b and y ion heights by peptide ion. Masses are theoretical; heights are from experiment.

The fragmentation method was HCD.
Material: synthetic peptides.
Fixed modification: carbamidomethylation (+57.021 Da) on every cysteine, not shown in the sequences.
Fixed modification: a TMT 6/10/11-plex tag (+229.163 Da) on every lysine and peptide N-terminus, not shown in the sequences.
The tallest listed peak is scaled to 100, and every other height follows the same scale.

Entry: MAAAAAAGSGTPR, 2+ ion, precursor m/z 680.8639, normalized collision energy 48
175.12 (49) <y1> | 272.17 (59) <y2> | 361.21 (100) <b1> | 373.22 (3) <y3> | 394.21 (7) <y9^2+> | 430.24 (7) <y4>
432.25 (71) <b2> | 465.24 (1) <y11^2+> | 503.28 (64) <b3> | 517.27 (4) <y5> | 574.32 (78) <b4> | 645.36 (71) <b5>
716.40 (38) <b6> | 787.43 (12) <b7> | 844.45 (5) <b8> | 858.44 (4) <y10> | 929.48 (5) <y11> | 931.49 (3) <b9>
1000.52 (7) <y12>

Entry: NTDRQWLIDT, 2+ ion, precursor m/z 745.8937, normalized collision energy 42
120.07 (10) <y1> | 235.09 (12) <y2> | 344.21 (32) <b1> | 422.73 (43) <b5^2+> | 445.26 (18) <b2> | 515.77 (53) <b6^2+>
560.29 (100) <b3> | 572.31 (45) <b7^2+> | 628.85 (10) <b8^2+> | 686.36 (35) <b9^2+> | 716.39 (42) <b4> | 844.45 (13) <b5>
931.50 (28) <y7> | 1030.53 (22) <b6> | 1046.53 (7) <y8> | 1143.61 (23) <b7> | 1147.57 (10) <y9>

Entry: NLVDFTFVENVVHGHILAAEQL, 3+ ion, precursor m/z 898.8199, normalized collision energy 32
132.10 (4) <y1> | 260.16 (23) <y2> | 389.20 (4) <y3> | 457.30 (14) <b2> | 556.37 (15) <b3> | 644.36 (4) <y6>
671.39 (30) <b4> | 818.46 (25) <b5> | 872.47 (17) <b13^2+> | 900.98 (30) <b14^2+> | 919.51 (35) <b6> | 969.51 (100) <b15^2+>
1012.53 (20) <y18^2+> | 1026.05 (59) <b16^2+> | 1066.58 (34) <b7> | 1082.59 (55) <b17^2+> | 1088.58 (6) <y10> | 1118.11 (49) <b18^2+>
1153.63 (41) <b19^2+> | 1165.65 (18) <b8> | 1187.65 (7) <y11> | 1218.15 (55) <b20^2+> | 1294.69 (13) <b9> | 1408.73 (8) <b10>
1507.80 (11) <b11> | 1606.87 (15) <b12>

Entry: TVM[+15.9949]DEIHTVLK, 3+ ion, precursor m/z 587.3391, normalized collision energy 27
376.28 (36) <y1> | 413.77 (68) <y5^2+> | 470.31 (29) <y6^2+> | 489.36 (84) <y2> | 534.83 (21) <y7^2+> | 536.27 (100) <b7^2+>
577.32 (3) <b3> | 586.79 (26) <b8^2+> | 588.43 (71) <y3> | 636.33 (32) <b9^2+> | 689.48 (93) <y4> | 692.35 (19) <b4>
692.87 (17) <b10^2+> | 821.39 (38) <b5> | 826.53 (14) <y5> | 934.48 (42) <b6>

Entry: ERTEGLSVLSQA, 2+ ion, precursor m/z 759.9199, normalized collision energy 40
218.11 (11) <y2> | 305.15 (7) <y3> | 359.21 (11) <b1> | 458.26 (13) <b6^2+> | 501.77 (100) <b7^2+> | 515.31 (8) <b2>
551.31 (57) <b8^2+> | 607.85 (28) <b9^2+> | 616.36 (2) <b3> | 651.37 (10) <b10^2+> | 715.40 (5) <b11^2+> | 717.41 (4) <y7>
745.40 (10) <b4> | 802.43 (6) <b5> | 915.51 (8) <b6> | 1002.54 (33) <b7> | 1101.61 (20) <b8> | 1160.63 (1) <y11>
1214.69 (5) <b9> | 1301.73 (2) <b10>

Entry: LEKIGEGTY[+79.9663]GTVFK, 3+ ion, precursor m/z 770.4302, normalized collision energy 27
343.25 (12) <b1> | 376.28 (26) <y1> | 415.28 (17) <b3^2+> | 471.82 (50) <b4^2+> | 500.33 (22) <b5^2+> | 523.34 (41) <y2>
564.86 (100) <b6^2+> | 593.37 (30) <b7^2+> | 622.41 (16) <y3> | 643.89 (26) <b8^2+> | 684.33 (4) <y10^2+> | 723.46 (10) <y4>
740.87 (3) <y11^2+> | 780.48 (18) <y5> | 793.92 (11) <b10^2+> | 844.44 (7) <b11^2+> | 893.97 (22) <b12^2+> | 919.50 (12) <y12^2+>
942.64 (3) <b4> | 967.51 (9) <b13^2+> | 984.02 (7) <y13^2+> | 1023.51 (5) <y6> | 1124.56 (6) <y7> | 1181.58 (18) <y8>
1367.64 (4) <y10>

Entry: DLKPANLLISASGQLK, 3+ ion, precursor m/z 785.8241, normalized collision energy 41
345.20 (15) <b1> | 376.28 (36) <y1> | 408.27 (15) <b3^2+> | 456.80 (2) <b4^2+> | 458.28 (7) <b2> | 489.36 (17) <y2>
492.32 (10) <b5^2+> | 549.34 (100) <b6^2+> | 605.88 (64) <b7^2+> | 617.42 (4) <y3> | 662.42 (39) <b8^2+> | 674.44 (13) <y4>
718.97 (8) <b9^2+> | 761.47 (17) <y5> | 762.48 (7) <b10^2+> | 815.54 (12) <b3> | 832.51 (11) <y6> | 919.54 (24) <y7>
983.63 (1) <b5> | 990.60 (1) <b15^2+> | 1032.63 (10) <y8> | 1097.67 (7) <b6> | 1145.71 (3) <y9> | 1210.76 (3) <b7>
1323.84 (2) <b8> | 1540.93 (2) <y13>

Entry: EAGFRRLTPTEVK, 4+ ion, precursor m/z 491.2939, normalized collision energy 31
238.18 (14) <y2^2+> | 316.19 (22) <b6^3+> | 353.88 (4) <b7^3+> | 359.21 (29) <b1> | 376.28 (100) <y1> | 387.56 (38) <b8^3+>
395.72 (5) <b5^2+> | 401.75 (15) <y5^2+> | 419.91 (2) <b9^3+> | 430.25 (4) <b2> | 443.61 (1) <y9^3+> | 452.27 (4) <y6^2+>
453.60 (23) <b10^3+> | 473.77 (12) <b6^2+> | 475.34 (52) <y2> | 496.61 (52) <b11^3+> | 529.63 (9) <b12^3+> | 530.32 (5) <b7^2+>
535.32 (66) <y12^3+> | 586.86 (1) <y8^2+> | 604.39 (19) <y3> | 705.43 (5) <y4> | 744.41 (6) <b11^2+> | 793.95 (1) <b12^2+>
802.49 (8) <y5> | 903.53 (1) <y6>

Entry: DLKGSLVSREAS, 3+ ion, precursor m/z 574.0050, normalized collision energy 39
106.05 (13) <y1> | 177.09 (10) <y2> | 306.13 (2) <y3> | 345.20 (67) <b1> | 408.27 (14) <b3^2+> | 436.78 (14) <b4^2+>
458.28 (15) <b2> | 462.23 (5) <y4> | 480.30 (56) <b5^2+> | 536.84 (100) <b6^2+> | 549.26 (11) <y5> | 586.38 (70) <b7^2+>
629.89 (25) <b8^2+> | 631.87 (11) <y10^2+> | 648.33 (11) <y6> | 688.41 (53) <y11^2+> | 761.42 (8) <y7> | 848.45 (5) <y8>
905.47 (19) <y9> | 1258.78 (2) <b8>

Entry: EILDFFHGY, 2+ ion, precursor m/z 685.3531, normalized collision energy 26
239.10 (2) <y2> | 359.21 (3) <b1> | 376.16 (43) <y3> | 472.30 (4) <b2> | 523.23 (5) <y4> | 566.31 (100) <b7^2+>
585.38 (4) <b3> | 594.82 (73) <b8^2+> | 670.30 (19) <y5> | 700.41 (46) <b4> | 785.33 (2) <y6> | 847.48 (34) <b5>
898.41 (1) <y7> | 994.54 (93) <b6> | 1011.49 (2) <y8> | 1131.60 (1) <b7>

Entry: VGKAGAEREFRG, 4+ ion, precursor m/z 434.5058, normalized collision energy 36
232.14 (7) <y2> | 329.24 (10) <b1> | 332.68 (38) <y5^2+> | 372.26 (40) <b3^2+> | 379.21 (57) <y3> | 386.26 (5) <b2>
407.78 (24) <b4^2+> | 409.92 (19) <b8^3+> | 436.29 (100) <b5^2+> | 450.59 (4) <y10^3+> | 452.94 (17) <b9^3+> | 461.23 (3) <y8^2+>
469.59 (35) <y11^3+> | 471.81 (55) <b6^2+> | 496.75 (10) <y9^2+> | 501.96 (16) <b10^3+> | 508.25 (23) <y4> | 536.33 (34) <b7^2+>
675.38 (4) <y10^2+> | 703.89 (9) <y11^2+>

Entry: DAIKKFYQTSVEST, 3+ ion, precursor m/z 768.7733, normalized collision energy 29
120.07 (62) <y1> | 207.10 (77) <y2> | 336.14 (15) <y3> | 345.20 (62) <b1> | 416.23 (15) <b2> | 443.79 (15) <b4^2+>
529.32 (8) <b3> | 622.42 (31) <b5^2+> | 695.95 (46) <b6^2+> | 777.49 (54) <b7^2+> | 841.52 (62) <b8^2+> | 892.04 (54) <b9^2+>
935.56 (100) <b10^2+> | 980.56 (31) <y13^2+> | 985.09 (46) <b11^2+> | 1049.61 (85) <b12^2+> | 1093.13 (8) <b13^2+>